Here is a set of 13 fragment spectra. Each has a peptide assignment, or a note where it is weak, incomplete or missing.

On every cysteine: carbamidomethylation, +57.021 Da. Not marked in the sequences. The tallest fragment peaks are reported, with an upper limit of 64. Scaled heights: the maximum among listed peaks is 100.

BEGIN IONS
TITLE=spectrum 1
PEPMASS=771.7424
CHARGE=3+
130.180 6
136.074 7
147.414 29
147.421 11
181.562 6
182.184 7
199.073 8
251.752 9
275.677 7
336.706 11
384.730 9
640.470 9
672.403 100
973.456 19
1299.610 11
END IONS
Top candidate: VTEDSVRADPDLMLVPTLVSR
Estimated confidence: tentative, 60%
Fragment matches:
336.706  y(6)^2+
672.403  y(6)
973.456  b(9)

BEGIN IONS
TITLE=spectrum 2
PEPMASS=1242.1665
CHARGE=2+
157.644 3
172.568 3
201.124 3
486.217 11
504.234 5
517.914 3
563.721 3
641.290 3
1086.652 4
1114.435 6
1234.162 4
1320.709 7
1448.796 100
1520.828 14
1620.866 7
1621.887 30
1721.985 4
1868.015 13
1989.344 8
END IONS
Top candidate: ISSDTIFVTAPHEATGGIIGVNRK
Estimated confidence: tentative, 60%
Fragment matches:
201.124  b(2)
486.217  b(5)-18
504.234  b(5)
1448.796  y(14)
1620.866  y(16)

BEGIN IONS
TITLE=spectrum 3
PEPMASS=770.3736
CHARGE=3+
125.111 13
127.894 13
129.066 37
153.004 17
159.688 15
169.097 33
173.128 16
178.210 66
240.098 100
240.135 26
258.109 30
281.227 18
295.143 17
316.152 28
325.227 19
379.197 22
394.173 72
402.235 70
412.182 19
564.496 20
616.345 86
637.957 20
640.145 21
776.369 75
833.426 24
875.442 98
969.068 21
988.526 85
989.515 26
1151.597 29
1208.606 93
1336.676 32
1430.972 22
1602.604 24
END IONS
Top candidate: EQATVDSLEQGYIVCPSEKR
Estimated confidence: fairly confident, 90%
Bond coverage: 9 of 19; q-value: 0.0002; Residues whose order the peaks leave open: E1-Q2, A3-D6, S7-E9, P16-R20
Fragment matches:
240.098  b(2)-18
258.109  b(2)
316.152  internal TVD
412.182  b(4)-18
616.345  y(5)
776.369  y(6)
833.426  y(14)^2+
875.442  y(7)
988.526  y(8)
1151.597  y(9)
1208.606  y(10)
1336.676  y(11)

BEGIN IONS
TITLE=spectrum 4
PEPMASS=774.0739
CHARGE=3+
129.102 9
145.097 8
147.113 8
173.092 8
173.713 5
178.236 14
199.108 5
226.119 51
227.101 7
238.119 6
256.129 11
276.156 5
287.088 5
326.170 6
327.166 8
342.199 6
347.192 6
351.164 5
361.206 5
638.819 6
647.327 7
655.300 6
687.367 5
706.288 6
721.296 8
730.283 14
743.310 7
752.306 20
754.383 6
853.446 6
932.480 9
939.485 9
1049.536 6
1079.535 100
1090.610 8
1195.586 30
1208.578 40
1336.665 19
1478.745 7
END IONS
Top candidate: ATTALGDVIAAKEPEVVSTEYR
Estimated confidence: fairly confident, 90%
Bond coverage: 8 of 21; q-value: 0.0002; Residues whose order the peaks leave open: A1-T2, T3-I9, P14-E15, S18-R22
Fragment matches:
145.097  a(2)
173.092  b(2)
199.108  internal EP-28
227.101  internal EP
256.129  b(3)-18
326.170  internal PEV
327.166  b(4)-18
655.300  y(5)
754.383  y(6)
853.446  y(7)
1079.535  y(9)
1208.578  y(10)
1336.665  y(11)
1478.745  y(13)

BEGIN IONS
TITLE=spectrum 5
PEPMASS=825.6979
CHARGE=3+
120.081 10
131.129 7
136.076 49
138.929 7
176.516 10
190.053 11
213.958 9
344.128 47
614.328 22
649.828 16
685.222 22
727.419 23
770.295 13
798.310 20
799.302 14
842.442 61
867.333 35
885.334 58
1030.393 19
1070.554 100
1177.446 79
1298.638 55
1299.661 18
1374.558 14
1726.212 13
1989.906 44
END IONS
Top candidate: [+42.0106]-M[+15.9949]EDHNLSYEPMDIDLSGHSVK
Estimated confidence: fairly confident, 90%
Bond coverage: 9 of 20; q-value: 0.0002; Residues whose order the peaks leave open: E2-N5, Y8-E9, P10-M11, D12-I13, S16-K21
Fragment matches:
136.076  Y immonium
190.053  b(1)
344.128  internal PMD
614.328  y(6)
649.828  y(12)^2+
685.222  b(5)
727.419  y(7)
798.310  b(6)
842.442  y(8)
867.333  b(7)-18
885.334  b(7)
1030.393  b(8)-18
1070.554  y(10)
1177.446  b(9)
1298.638  y(12)

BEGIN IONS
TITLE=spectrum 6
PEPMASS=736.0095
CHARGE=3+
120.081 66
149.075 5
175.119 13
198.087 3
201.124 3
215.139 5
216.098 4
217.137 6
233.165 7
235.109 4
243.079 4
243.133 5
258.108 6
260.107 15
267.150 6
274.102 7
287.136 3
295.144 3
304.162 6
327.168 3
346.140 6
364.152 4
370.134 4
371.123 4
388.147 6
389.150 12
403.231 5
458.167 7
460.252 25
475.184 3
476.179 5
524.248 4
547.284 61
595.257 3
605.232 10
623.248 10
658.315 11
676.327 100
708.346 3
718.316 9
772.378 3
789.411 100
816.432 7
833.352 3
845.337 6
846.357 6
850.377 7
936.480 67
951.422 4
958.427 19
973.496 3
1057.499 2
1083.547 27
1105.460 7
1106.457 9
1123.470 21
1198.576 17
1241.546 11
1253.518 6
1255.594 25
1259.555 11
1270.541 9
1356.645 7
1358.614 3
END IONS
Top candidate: MQESFINTGDFFLESGVER
Estimated confidence: confident, 99%
Bond coverage: 16 of 18; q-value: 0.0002; Residues whose order the peaks leave open: M1-Q2, I6-N7
Fragment matches:
120.081  F immonium
175.119  y(1)
198.087  internal NT-18
215.139  internal LE-28
216.098  internal NT
235.109  internal SF
243.079  b(2)-17
243.133  internal LE
258.108  internal QE
260.107  b(2)
267.150  internal FF-28
274.102  internal TGD
287.136  y(2)-17
295.144  internal FF
304.162  y(2)
346.140  internal ESF-18
364.152  internal ESF
388.147  internal NTGD
389.150  b(3)
403.231  y(3)
458.167  b(4)-18
460.252  y(4)
476.179  b(4)
547.284  y(5)
595.257  a(5)
623.248  b(5)
658.315  y(6)-18
676.327  y(6)
772.378  y(7)-17
789.411  y(7)
833.352  b(7)-17
850.377  b(7)
936.480  y(8)
951.422  b(8)
1083.547  y(9)
1105.460  b(10)-18
1106.457  b(10)-17
1123.470  b(10)
1198.576  y(10)
1253.518  b(11)-17
1255.594  y(11)
1270.541  b(11)
1356.645  y(12)

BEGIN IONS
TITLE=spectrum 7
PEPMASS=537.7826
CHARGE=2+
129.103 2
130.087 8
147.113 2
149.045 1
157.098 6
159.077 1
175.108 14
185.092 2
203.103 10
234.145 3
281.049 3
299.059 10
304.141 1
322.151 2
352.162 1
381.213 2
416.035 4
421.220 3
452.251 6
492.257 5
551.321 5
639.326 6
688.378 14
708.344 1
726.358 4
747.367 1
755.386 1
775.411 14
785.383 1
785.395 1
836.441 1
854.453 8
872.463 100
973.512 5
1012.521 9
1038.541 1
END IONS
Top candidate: TTPSHVAFSK
Estimated confidence: confident, 99%
Bond coverage: 9 of 9; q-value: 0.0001; Residues whose order the peaks leave open: none
Fragment matches:
129.103  y(1)-18
130.087  y(1)-17
147.113  y(1)
175.108  a(2)
185.092  b(2)-18
203.103  b(2)
234.145  y(2)
304.141  internal PSH-18
322.151  internal PSH
381.213  y(3)
421.220  internal PSHV
452.251  y(4)
492.257  internal PSHVA
551.321  y(5)
639.326  internal PSHVAF
688.378  y(6)
775.411  y(7)
854.453  y(8)-18
872.463  y(8)
973.512  y(9)

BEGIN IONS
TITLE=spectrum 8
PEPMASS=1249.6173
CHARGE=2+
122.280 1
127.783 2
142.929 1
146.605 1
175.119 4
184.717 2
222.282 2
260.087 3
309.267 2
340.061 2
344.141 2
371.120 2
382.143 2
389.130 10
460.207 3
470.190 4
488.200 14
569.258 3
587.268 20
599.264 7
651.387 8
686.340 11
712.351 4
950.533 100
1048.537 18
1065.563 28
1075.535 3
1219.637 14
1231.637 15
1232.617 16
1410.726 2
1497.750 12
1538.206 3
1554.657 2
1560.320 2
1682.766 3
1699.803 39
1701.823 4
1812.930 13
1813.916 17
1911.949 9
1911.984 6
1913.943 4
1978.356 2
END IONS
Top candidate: SGDEVVVISDSSTSSSRPSVEFVK
Estimated confidence: fairly confident, 90%
Bond coverage: 8 of 23; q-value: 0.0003; Residues whose order the peaks leave open: S1-D3, S9-D10, S12-K24
Fragment matches:
260.087  b(3)
371.120  b(4)-18
389.130  b(4)
460.207  a(5)
470.190  b(5)-18
488.200  b(5)
569.258  b(6)-18
587.268  b(6)
686.340  b(7)
1410.726  y(13)
1497.750  y(14)
1682.766  y(16)-17
1699.803  y(16)
1812.930  y(17)
1911.949  y(18)

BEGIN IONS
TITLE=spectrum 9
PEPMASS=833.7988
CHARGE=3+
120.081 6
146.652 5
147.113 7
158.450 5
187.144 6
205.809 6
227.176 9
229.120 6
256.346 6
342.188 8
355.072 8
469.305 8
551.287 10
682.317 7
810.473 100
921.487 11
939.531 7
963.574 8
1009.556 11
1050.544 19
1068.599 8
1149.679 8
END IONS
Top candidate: LLLELNPAVQGNAVQEPPDQILK
Estimated confidence: fairly confident, 90%
Bond coverage: 7 of 22; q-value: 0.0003; Residues whose order the peaks leave open: L3-E4, L5-V9, Q10-Q15, P17-Q20
Fragment matches:
147.113  y(1)
187.144  y(3)^2+
227.176  b(2)
469.305  b(4)
551.287  internal PPDQI
810.473  y(7)
921.487  y(8)-18
939.531  y(8)
963.574  b(9)
1050.544  y(9)-17

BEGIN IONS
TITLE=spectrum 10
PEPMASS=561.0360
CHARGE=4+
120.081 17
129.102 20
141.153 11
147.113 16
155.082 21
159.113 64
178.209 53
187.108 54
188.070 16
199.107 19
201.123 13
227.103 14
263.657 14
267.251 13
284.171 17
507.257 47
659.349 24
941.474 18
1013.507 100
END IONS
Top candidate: VSPGLADKIDMTPEQDLFHK
Estimated confidence: fairly confident, 90%
Bond coverage: 5 of 19; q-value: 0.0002; Residues whose order the peaks leave open: V1-S2, P3-T12, P13-Q15, D16-F18
Fragment matches:
120.081  F immonium
129.102  y(1)-18
147.113  y(1)
155.082  internal PG
159.113  a(2)
187.108  b(2)
199.107  internal TP
227.103  internal PE
284.171  y(2)
507.257  y(8)^2+
659.349  y(5)
1013.507  y(8)

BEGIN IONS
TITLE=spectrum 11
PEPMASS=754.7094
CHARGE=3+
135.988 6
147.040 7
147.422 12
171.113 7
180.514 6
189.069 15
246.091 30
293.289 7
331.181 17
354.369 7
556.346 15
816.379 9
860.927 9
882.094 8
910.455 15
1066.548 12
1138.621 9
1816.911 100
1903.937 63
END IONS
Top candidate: MGGLSPTGAGASHHNVMTPQLAK
Estimated confidence: fairly confident, 90%
Bond coverage: 5 of 22; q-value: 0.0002; Residues whose order the peaks leave open: M1-G2, P6-T18, P19-K23
Fragment matches:
171.113  internal GL
189.069  b(2)
246.091  b(3)
556.346  y(5)
1816.911  y(18)
1903.937  y(19)

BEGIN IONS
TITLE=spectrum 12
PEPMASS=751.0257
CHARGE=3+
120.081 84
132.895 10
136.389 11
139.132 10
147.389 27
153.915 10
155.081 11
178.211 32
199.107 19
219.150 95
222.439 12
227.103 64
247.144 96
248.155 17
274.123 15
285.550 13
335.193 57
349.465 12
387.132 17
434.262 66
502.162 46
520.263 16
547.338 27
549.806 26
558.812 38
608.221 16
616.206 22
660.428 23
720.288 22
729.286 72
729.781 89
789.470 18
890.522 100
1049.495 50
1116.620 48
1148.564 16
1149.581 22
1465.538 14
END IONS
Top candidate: FVLCPECDNPETELIVSTK
Estimated confidence: confident, 99%
Bond coverage: 9 of 18; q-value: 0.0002; Residues whose order the peaks leave open: F1-V2, L3-C4, P5-N9, P10-E11, S17-K19
Fragment matches:
120.081  F immonium
199.107  internal PE-28
219.150  a(2)
227.103  internal PE
247.144  b(2)
274.123  internal LC
335.193  y(3)
387.132  internal CPE
434.262  y(4)
502.162  internal PECD
520.263  b(4)
547.338  y(5)
549.806  y(10)-18^2+
558.812  y(10)^2+
616.206  internal PECDN
660.428  y(6)
789.470  y(7)
890.522  y(8)
1116.620  y(10)

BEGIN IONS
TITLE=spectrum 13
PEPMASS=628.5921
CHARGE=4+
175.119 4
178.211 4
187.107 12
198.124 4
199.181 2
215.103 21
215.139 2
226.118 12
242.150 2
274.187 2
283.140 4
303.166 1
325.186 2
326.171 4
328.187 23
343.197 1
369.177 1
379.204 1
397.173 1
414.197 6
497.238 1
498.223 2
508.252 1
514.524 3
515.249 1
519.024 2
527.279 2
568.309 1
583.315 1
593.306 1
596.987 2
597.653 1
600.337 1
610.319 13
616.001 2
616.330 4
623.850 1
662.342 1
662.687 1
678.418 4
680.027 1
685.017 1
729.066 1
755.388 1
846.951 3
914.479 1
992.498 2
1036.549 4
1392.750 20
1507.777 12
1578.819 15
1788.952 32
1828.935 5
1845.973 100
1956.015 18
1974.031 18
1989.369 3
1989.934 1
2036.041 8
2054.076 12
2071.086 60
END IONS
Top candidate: DVILPQGPLADFSHTIEPHLRR
Estimated confidence: confident, 99%
Bond coverage: 11 of 21; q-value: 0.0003; Residues whose order the peaks leave open: D1-V2, P8-L9, F12-E17, P18-R21
Fragment matches:
175.119  y(1)
187.107  a(2)
198.124  internal PQ-28
215.103  b(2)
215.139  internal TI
226.118  internal PQ
283.140  internal PQG
328.187  b(3)
596.987  y(15)^3+
616.001  y(16)^3+
616.330  y(16)^3+ iso1
678.418  y(5)
914.479  y(16)-18^2+
1392.750  y(11)
1507.777  y(12)
1578.819  y(13)
1788.952  y(15)
1828.935  y(16)-17
1845.973  y(16)
1956.015  y(17)-18
1974.031  y(17)
2054.076  y(18)-17
2071.086  y(18)

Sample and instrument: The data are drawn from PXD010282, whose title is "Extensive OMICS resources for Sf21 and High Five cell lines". The study covers Spodoptera frugiperda and Trichoplusia ni. Protease for the digest: trypsin. Peaks come from MaxQuant's processed lists, in which most multiply charged fragments are given as 1+.